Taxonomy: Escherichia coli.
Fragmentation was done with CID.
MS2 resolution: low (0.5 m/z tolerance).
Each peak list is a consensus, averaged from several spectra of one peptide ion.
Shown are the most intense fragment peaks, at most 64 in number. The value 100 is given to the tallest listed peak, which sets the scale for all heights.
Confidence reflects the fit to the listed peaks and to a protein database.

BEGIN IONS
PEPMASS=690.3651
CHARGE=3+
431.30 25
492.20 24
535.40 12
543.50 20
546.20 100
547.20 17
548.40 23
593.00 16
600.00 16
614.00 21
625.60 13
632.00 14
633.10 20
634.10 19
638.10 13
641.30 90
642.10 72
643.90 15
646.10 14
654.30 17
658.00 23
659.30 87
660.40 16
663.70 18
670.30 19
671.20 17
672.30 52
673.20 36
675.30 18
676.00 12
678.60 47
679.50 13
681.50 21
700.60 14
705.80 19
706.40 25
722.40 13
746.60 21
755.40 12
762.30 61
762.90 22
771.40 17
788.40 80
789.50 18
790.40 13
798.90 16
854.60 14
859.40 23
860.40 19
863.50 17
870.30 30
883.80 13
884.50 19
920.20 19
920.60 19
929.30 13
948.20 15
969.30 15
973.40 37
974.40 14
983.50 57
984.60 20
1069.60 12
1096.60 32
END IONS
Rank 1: VLMQAQQALLNAEIDQQR
ID confidence: almost certain
Lower-ranked matches: none
Share of listed intensity explained: 47% | Cleavages seen: 9 of 17 | From protein: Mechanosensitive channel MscK (mscK, P77338) | Location: 202-219 | Organism: Escherichia coli
Interpreted peaks: y3 at 431.30, b9++ at 492.20, y4 at 546.20, y4 iso1 at 547.20, b12++ at 641.30, b6-NH3 at 654.30, y5 at 659.30, y5 iso1 at 660.40, b13++ at 705.80, b14++ at 762.30, a7 or y6-NH3 at 771.40, y6 at 788.40, y6 iso1 at 789.50, y7 at 859.40, y15++ at 863.50, b17++ at 948.20, y8 at 973.40, y8 iso1 at 974.40, b9 at 983.50, b9 iso1 at 984.60, b10 at 1096.60